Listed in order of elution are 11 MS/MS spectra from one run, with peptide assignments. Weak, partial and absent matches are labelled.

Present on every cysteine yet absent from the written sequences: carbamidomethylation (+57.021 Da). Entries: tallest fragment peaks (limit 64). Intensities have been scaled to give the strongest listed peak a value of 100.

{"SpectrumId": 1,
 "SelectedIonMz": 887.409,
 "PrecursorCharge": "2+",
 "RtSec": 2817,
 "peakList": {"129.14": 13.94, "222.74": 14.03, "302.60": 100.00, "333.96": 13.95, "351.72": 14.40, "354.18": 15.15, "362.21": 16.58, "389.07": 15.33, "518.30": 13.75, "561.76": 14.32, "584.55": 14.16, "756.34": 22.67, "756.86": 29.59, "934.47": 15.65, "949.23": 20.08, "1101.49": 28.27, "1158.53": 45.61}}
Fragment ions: 362.21: y4 | 518.30: y6 +GV | 1101.49: y10 | 1158.53: y11 +G | 756.34: y15 2+ | 354.18: internal PGAQ
Matches:
#1 GGFPGAQGPYYCGVGTGK via the M+1 peak (0.90)

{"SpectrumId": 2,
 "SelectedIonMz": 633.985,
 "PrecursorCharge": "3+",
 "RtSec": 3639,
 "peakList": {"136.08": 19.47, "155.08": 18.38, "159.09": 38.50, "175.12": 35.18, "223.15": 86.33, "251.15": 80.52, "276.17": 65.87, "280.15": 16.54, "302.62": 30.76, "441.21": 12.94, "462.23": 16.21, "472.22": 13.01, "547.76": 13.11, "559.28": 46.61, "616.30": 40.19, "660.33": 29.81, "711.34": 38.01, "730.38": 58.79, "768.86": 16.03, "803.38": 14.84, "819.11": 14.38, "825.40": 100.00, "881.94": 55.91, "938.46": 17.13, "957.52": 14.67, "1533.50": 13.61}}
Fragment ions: 175.12: y1 +R | 276.17: y2 +T | 462.23: y4 +GE | 559.28: y5 +P | 280.15: y5 2+ | 660.33: y6 +T | 547.76: y10 2+ | 711.34: y13 2+ +LVD | 768.86: y14 2+ +D | 825.40: y15 2+ +L | 881.94: y16 2+ +L | 251.15: b2 +HL | 472.22: b8 2+ | 223.15: a2 | 155.08: internal PG
Matches:
#1 HLLDLVDDTPVTPGETR and a sodium ion in place of a proton (+21.982 Da), position not fixed by the fragments (0.90)

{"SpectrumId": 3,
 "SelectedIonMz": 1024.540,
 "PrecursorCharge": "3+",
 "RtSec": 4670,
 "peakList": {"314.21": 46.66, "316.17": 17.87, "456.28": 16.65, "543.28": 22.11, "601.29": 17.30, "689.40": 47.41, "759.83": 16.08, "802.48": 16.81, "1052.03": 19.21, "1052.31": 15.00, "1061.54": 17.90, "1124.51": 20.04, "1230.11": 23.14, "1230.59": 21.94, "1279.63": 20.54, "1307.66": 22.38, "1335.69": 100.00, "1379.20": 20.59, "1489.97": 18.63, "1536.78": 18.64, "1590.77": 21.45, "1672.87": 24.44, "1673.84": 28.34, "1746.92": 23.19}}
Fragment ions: 689.40: y6 | 802.48: y7 +L | 1335.69: y12 | 1672.87: y15 +HTV | 1307.66: y24 2+ | 314.21: b3 +SLL | 456.28: b5 +AA | 316.17: internal PFA
Matches:
#1 SLLAAGVNEDNITVHTVPGSYELPFAVQK via the M+2 peak (0.50)
#2 SLLAAGVN[Deamidated]EDNITVHTVPGSYELPFAVQK via the M+1 peak (0.05)
#3 SLLAAGVNEDN[Deamidated]ITVHTVPGSYELPFAVQK via the M+1 peak (0.05)
The extra dalton could be deamidation or an isotope peak.

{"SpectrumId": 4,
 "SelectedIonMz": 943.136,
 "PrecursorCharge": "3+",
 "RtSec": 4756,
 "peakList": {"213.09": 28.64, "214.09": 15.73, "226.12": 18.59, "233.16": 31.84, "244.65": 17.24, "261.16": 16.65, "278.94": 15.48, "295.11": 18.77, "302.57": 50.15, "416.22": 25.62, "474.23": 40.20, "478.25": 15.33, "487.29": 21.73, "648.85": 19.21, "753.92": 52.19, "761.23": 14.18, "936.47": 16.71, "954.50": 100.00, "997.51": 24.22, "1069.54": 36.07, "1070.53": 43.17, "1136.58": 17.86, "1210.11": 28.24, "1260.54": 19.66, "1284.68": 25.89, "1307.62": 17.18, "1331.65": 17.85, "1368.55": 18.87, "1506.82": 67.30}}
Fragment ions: 474.23: y4 | 954.50: y9 | 1069.54: y10 +D | 648.85: y12 2+ +VK | 1506.82: y14 +PI | 753.92: y14 2+ | 1136.58: y21 2+ | 1210.11: y22 2+ +F | 261.16: b2 +LF | 233.16: a2 | 213.09: internal DP | 226.12: internal PQ | 295.11: internal FM[Oxidation]
Matches:
#1 LFM[Oxidation]FDYDGTLTPIVKDPQAAIPSDR via the M+1 peak (0.90)

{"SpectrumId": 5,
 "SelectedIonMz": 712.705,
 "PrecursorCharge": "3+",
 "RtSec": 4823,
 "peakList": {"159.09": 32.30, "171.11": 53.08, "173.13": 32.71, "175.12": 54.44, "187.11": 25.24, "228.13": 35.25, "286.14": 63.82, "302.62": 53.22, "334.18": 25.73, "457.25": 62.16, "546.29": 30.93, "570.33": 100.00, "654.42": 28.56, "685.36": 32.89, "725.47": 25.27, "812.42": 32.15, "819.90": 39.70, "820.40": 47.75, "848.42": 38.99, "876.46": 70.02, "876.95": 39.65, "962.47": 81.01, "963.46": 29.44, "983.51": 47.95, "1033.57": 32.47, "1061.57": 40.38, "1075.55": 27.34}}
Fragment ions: nothing assigned
Matches: not identified

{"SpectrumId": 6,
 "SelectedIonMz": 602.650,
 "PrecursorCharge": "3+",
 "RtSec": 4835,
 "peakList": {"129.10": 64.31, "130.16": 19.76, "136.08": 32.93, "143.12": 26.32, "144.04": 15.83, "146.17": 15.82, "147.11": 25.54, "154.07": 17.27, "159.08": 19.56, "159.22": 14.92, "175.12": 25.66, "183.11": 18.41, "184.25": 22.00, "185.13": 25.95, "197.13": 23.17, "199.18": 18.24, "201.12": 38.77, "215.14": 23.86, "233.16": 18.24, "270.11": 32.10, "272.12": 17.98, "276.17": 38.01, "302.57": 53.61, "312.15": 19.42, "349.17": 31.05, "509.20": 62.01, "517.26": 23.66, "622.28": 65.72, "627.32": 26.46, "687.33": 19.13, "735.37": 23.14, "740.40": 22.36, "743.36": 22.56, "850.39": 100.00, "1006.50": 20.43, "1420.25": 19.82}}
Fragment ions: 147.11: y1 +K | 349.17: y3 +SD | 509.20: y4 +C | 622.28: y5 +L | 735.37: y6 +I | 850.39: y7 +D | 1006.50: y9 +GV | 215.14: b2 +LT | 129.10: y1-H2O | 197.13: b2-H2O | 272.12: internal GVD
Matches:
#1 LTAIESLAGVDILCSDK via the M+1 peak (0.99)

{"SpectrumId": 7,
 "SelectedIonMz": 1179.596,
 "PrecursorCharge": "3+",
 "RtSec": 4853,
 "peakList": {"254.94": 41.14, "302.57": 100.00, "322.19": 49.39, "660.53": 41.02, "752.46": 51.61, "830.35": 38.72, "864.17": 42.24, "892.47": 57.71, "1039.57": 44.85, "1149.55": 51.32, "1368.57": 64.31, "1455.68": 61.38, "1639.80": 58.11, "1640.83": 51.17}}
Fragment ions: 322.19: y2 +FR | 892.47: y7 | 1455.68: y12 | 1639.80: y14 +AL | 752.46: b7 | 1039.57: b10 +TDA
Matches:
#1 KPNSLIVTDAVNDDNSVIALSNNTM[Oxidation]DTLQLFR via the M+2 peak (0.40)
#2 KPNSLIVTDAVNDDN[Deamidated]SVIALSNNTM[Oxidation]DTLQLFR via the M+1 peak (0.10)
#3 KPNSLIVTDAVN[Deamidated]DDNSVIALSNNTM[Oxidation]DTLQLFR via the M+1 peak (0.10)
The extra dalton could be deamidation or an isotope peak.

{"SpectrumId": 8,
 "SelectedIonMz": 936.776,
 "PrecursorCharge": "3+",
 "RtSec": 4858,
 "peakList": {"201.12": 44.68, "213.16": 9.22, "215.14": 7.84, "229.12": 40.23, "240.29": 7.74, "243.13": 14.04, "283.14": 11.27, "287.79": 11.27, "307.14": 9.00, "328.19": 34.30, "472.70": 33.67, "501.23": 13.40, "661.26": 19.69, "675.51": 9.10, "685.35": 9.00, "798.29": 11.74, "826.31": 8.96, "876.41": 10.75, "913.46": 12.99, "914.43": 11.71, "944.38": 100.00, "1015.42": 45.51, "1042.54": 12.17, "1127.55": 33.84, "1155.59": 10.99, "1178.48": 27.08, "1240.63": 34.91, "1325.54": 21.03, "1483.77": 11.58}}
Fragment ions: 307.14: y2 +CK | 501.23: y4 +GH | 661.26: y5 +C | 944.38: y7 +PW | 472.70: y7 2+ | 1015.42: y8 +A | 1178.48: y9 +Y | 1325.54: y10 +F | 229.12: b2 +DL | 328.19: b3 +V | 913.46: b8 | 1127.55: b10 +DV | 1240.63: b11 +L | 201.12: a2 | 213.16: internal LV | 215.14: internal LE-CO | 243.13: internal LE
Matches:
#1 DLVIDNDKDVLLEFYAPWCGHCK via the M+1 peak (0.99)

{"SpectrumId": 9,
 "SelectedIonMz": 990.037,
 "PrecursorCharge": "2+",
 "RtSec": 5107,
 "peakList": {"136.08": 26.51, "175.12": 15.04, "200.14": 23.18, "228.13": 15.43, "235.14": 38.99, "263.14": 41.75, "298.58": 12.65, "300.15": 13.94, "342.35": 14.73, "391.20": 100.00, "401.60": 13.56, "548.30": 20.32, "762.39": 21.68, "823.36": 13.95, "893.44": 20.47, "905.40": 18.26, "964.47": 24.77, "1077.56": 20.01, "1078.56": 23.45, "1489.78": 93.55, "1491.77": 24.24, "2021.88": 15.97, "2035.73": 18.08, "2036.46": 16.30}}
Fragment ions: 548.30: y6 | 762.39: y8 +VD | 893.44: y9 +M | 964.47: y10 +A | 1077.56: y11 +L | 1489.78: y15 | 263.14: b2 +YV | 391.20: b3 +Q | 235.14: a2 | 200.14: internal VQ-CO | 228.13: internal VQ | 300.15: internal PTT | 136.08: imm(Y) | 1078.56: y11 iso1
Matches:
#1 YVQVPTTLLAMVDSSIGGK (0.90)

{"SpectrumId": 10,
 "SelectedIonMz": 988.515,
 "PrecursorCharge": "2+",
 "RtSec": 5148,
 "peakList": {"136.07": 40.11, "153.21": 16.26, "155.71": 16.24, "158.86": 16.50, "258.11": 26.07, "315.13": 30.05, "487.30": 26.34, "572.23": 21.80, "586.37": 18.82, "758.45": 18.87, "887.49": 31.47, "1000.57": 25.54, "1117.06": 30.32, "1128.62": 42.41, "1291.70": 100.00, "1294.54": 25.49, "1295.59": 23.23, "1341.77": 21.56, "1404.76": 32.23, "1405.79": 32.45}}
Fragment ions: 487.30: y5 | 586.37: y6 +V | 758.45: y8 +TA | 887.49: y9 +E | 1000.57: y10 +L | 1128.62: y11 +Q | 1291.70: y12 +Y | 1404.76: y13 +I | 258.11: b3 +GEA | 572.23: b6 +DQA | 315.13: internal ADQ | 136.07: imm(Y)
Matches:
#1 GEADQAIYQLETAVGAAIR (0.90)

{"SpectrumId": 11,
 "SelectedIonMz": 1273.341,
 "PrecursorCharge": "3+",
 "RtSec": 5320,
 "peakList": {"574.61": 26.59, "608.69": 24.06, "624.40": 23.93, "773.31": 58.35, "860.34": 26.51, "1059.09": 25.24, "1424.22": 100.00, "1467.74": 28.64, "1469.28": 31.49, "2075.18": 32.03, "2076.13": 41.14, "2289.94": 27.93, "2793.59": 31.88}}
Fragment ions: 2075.18: y19 | 1424.22: y27 2+ | 1467.74: y28 2+ +S
Matches:
#1 VGSVSIVAAVSPPGGDFSDPVTSSTLGIVQVFWGLDKK via the M+1 peak (0.60)

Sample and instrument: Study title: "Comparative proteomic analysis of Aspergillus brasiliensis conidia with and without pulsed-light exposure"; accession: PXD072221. Source organism: Aspergillus brasiliensis CBS 101740. The sample: strain: CBS 101740; material: conidia; treatment: untreated control; dose: 0 J/cm2. The peptides come from proteins digested with trypsin. MS instrument: Q Exactive HF.